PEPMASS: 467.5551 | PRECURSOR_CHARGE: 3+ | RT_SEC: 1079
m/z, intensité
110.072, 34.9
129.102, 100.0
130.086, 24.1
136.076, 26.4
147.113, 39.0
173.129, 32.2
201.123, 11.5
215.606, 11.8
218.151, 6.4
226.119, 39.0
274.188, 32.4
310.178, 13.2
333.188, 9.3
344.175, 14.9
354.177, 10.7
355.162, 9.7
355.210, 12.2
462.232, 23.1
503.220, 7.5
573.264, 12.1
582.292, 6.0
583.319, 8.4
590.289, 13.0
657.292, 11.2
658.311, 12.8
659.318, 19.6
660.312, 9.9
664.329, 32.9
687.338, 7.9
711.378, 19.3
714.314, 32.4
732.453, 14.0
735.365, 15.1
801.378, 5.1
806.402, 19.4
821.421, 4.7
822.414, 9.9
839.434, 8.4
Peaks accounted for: 333.188 y_3, 344.175 y_6++, 462.232 y_4, 503.220 b_5, 573.264 y_5-NH3, 590.289 y_5, 657.292 b_7, 687.338 y_6, 714.314 b_8, 801.378 y_8
Interpretation: SSRDGPGGPQEASR
Estimated confidence: 99%
Elemental formula: C54H89N21O23; Monoisotopic mass: 1399.6440 Da; Mass error: -0.4 ppm; Explained intensity: 19%; Protein: Serine/threonine-protein kinase PAK 4 (Pak4, Q8BTW9); Position in protein: 162-175; Order taken from the database: S1-G5, A12-R14

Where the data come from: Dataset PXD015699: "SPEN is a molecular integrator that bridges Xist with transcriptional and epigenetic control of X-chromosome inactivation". The sample was obtained from Mus musculus. Sample details: material: nuclear extract; extract: GFP-trap immunoprecipitate. Cleaved with trypsin. Spectra were recorded on Q Exactive HF-X using HCD fragmentation.